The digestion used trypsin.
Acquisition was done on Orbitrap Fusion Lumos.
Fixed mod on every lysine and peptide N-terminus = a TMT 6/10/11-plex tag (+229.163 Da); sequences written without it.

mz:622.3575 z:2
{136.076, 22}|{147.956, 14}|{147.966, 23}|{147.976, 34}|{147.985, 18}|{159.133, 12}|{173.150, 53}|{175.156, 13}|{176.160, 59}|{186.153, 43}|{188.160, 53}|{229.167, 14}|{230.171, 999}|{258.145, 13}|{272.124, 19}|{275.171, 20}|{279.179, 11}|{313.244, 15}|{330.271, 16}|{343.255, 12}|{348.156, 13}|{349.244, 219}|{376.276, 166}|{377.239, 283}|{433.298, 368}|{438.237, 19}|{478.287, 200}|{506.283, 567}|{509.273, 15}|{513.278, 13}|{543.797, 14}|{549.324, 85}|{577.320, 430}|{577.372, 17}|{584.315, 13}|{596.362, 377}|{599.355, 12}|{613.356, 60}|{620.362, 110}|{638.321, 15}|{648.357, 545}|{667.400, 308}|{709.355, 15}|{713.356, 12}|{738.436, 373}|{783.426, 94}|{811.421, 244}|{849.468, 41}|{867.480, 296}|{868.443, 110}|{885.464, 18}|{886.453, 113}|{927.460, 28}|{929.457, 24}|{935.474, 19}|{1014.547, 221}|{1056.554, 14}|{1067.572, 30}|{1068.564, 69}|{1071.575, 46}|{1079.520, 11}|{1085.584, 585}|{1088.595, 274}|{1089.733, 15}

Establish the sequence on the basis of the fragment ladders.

Precursor: m/z 622.3575; charge: 2+; neutral mass: 1242.700 Da.

The y-ion series, read from the C-terminus, with a start of 19.018 (water plus a proton):
y1 376.276: +357.258 = K(+229.16)
y2 433.298: +57.022 = G
y3 596.362: +163.064 = Y
y4 667.400: +71.038 = A
y5 738.436: +71.036 = A
y6 867.480: +129.044 = E
From: last y ion; to: whole peptide (MH+); difference: 376.23 = F with the terminal +229.16

For the b series, read from the N-terminus and start from a proton (1.007):
b1 377.239: +376.232 = F with the terminal +229.16
b2 506.283: +129.044 = E
b3 577.320: +71.037 = A
b4 648.357: +71.037 = A
b5 811.421: +163.064 = Y
b6 868.443: +57.022 = G
Beyond the last b ion, up to the whole peptide (MH+, less water): 357.25 = K(+229.16)

The peptide assignment is FEAAYGK, for which the calculated mass is 1242.701 Da.

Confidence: very strong
Assignments:
| m/z | ion |
|---|---|
| 230.17 | tag ion |
| 506.28 | b2 |
| 648.36 | b4 |
| 577.32 | b3 |
| 596.36 | y3 |
| 738.44 | y5 |
| 433.30 | y2 |
| 667.40 | y4 |
| 867.48 | y6 |
| 377.24 | b1 |
| 811.42 | b5 |
| 349.24 | a1 |
| 478.29 | a2 |
| 376.28 | y1 |
| 868.44 | b6 |
| 620.36 | a4 |
| 783.43 | a5 |
| 549.32 | a3 |
| 613.36 | precursor-H2O^2 |
| 849.47 | y6-H2O |
| 136.08 | Y immonium |
| 272.12 | int(EAA) |